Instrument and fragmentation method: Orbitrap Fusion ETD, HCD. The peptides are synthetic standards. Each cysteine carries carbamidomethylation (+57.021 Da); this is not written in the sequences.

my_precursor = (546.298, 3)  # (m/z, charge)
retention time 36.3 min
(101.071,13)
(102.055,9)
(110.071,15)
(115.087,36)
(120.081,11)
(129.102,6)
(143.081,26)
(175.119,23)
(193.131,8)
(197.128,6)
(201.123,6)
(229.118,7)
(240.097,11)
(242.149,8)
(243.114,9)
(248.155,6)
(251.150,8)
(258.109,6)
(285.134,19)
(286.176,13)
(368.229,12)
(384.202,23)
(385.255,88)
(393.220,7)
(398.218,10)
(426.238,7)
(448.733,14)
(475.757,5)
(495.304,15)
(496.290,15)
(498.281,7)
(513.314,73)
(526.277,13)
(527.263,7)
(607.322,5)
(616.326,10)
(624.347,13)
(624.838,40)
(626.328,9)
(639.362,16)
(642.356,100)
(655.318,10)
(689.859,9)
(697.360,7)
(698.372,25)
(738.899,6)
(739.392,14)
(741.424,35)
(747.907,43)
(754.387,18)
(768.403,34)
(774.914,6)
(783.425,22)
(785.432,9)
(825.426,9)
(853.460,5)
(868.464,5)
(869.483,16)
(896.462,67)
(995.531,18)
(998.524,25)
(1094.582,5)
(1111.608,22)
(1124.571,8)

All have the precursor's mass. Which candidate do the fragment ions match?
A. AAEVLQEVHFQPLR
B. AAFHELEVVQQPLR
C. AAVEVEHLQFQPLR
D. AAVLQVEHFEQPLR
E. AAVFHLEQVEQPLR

E.

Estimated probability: 0.99
Peak assignments: 175.119 = y1; 385.255 = y3; 193.131 = y3++; 513.314 = y4; 642.356 = y5; 741.424 = y6; 869.483 = y7; 998.524 = y8; 1111.608 = y9; 624.838 = y10++; 698.372 = y11++; 747.907 = y12++; 783.425 = y13++; 143.081 = b2; 242.149 = b3; 526.277 = b5; 639.362 = b6; 768.403 = b7; 896.462 = b8; 448.733 = b8++; 995.531 = b9; 1124.571 = b10; 368.229 = y3-NH3; 495.304 = y4-H2O; 496.290 = y4-NH3; 624.347 = y5-H2O; 426.238 = y7-H2O++; 1094.582 = y9-NH3; 616.326 = y10-NH3++; 689.859 = y11-NH3++; 738.899 = y12-H2O++; 739.392 = y12-NH3++; 774.914 = y13-NH3++; 115.087 = a2; 498.281 = a5; 868.464 = a8; 201.123 = internal-VE-CO; 229.118 = internal-VE; 240.097 = internal-EQ-H2O; 251.150 = internal-HL; 258.109 = internal-EQ; 285.134 = internal-FH; 384.202 = internal-VFH; 398.218 = internal-FHL; 527.263 = internal-FHLE; 101.071 = imm Q; 102.055 = imm E; 110.071 = imm H; 120.081 = imm F